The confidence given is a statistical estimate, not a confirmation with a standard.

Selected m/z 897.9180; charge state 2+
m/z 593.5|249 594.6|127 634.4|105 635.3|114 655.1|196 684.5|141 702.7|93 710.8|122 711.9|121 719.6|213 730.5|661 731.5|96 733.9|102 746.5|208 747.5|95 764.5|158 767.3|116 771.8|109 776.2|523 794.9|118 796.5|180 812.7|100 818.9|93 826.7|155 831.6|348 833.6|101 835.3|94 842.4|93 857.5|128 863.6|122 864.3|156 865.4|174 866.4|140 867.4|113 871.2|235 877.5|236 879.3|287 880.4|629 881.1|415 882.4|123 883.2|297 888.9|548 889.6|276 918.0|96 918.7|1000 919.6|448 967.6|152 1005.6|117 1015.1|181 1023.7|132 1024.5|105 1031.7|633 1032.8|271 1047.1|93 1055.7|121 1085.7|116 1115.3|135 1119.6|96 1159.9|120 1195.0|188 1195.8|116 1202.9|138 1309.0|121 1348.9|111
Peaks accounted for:
y5	593.5
y6	730.5
y7	831.6
y8	918.7
y9	1031.7
y11	1309.0
y11^2	655.1
y12^2	719.6
y13^2	776.2
y14^2	833.6
b6	764.5
b7	877.5
b6-H2O	746.5
p-H2O^2	888.9
y5 13C	594.6
y6 13C	731.5
y8 13C	919.6
y9 13C	1032.8
Peptide candidates:
- EDLENYISTHYTGPR (near certain)
Explained intensity: 46%
Bond coverage: 9 of 14
Neutral mass: 1793.821 Da

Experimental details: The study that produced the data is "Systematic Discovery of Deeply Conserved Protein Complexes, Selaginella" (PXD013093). Sampled organism(s): Selaginella moellendorffii. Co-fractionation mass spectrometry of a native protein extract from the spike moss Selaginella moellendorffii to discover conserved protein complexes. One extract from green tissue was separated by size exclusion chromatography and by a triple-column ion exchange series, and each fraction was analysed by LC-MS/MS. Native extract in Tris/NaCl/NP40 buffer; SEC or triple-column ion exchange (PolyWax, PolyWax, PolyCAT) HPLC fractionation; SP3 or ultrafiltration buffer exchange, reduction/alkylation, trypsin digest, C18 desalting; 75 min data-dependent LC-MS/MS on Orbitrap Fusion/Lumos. The sample: run type: fraction series; material: green tissue; extract: native protein extract, size exclusion chromatography; fraction: SEC fraction 03. Digestion protease: trypsin. The data come from Orbitrap Fusion Lumos. MS2 resolution: low (0.5 m/z tolerance).